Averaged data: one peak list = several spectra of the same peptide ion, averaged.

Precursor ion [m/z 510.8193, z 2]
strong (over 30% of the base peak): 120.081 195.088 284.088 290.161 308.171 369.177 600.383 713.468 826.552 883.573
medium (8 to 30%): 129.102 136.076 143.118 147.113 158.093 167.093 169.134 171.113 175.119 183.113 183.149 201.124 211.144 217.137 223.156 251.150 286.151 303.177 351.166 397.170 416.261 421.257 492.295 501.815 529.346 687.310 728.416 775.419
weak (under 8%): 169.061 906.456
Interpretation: HGLLALLAGR - 0.99
Modifications: none
Theoretical neutral mass: 1019.6240 Da
Share of listed intensity explained: 60%
Protein: Inner membrane protein YghB (yghB, P0AA60)
Location: 121-130
Protein's organism: Escherichia coli
Order taken from the database: A8-G9
Assignments: 175.119: y1, 303.177: y3, 416.261: y4, 529.346: y5, 600.383: y6, 713.468: y7, 826.552: y8, 883.573: y9, 195.088: b2, 308.171: b3, 421.257: b4, 492.295: b5, 158.093: y1-NH3, 286.151: y3-NH3, 290.161: b3-H2O, 167.093: a2, 501.815: precursor-H2O++, 143.118: int(GL-CO), 171.113: int(GL)

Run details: Material from Escherichia coli was analysed. The fragmentation method was HCD.